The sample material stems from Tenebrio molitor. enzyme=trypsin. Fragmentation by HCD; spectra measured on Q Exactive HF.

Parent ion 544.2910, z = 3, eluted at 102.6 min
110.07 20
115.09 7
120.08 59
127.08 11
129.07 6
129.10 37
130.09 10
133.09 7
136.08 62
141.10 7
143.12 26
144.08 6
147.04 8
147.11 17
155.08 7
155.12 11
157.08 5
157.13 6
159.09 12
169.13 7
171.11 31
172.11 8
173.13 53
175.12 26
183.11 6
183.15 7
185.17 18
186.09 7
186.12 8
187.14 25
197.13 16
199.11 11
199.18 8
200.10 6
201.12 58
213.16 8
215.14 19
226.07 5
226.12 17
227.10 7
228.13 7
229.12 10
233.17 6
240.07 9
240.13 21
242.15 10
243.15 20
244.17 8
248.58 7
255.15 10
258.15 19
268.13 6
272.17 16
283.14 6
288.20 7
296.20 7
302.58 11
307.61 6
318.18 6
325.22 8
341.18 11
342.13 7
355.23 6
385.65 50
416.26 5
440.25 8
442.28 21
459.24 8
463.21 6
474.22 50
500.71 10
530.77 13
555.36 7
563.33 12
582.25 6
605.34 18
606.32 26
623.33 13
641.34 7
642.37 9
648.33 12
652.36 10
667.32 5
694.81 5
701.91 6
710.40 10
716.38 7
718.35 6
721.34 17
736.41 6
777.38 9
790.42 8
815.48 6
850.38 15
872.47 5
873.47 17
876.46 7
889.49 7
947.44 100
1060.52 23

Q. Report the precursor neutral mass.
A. Subtract 1.00728 from the m/z and multiply the result by 3: 1629.851 Da.

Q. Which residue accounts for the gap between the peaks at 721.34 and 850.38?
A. The gap equals 129.04 and corresponds to glutamate (E), which has a residue mass of 129.04.

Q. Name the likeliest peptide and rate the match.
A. LGSITVLPEDFHFR, 0.99

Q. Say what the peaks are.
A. y1 175.12; y3 459.24; y4 606.32; y5 721.34; y6 850.38; y7 947.44; y7++ 474.22; y8 1060.52; y8++ 530.77; b2 171.11; b3 258.15; b3-H2O 240.13; a2 143.12; int. PED 342.13; imm H 110.07; imm F 120.08

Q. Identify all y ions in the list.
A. y1, y3, y4, y5, y6, y7 and y8.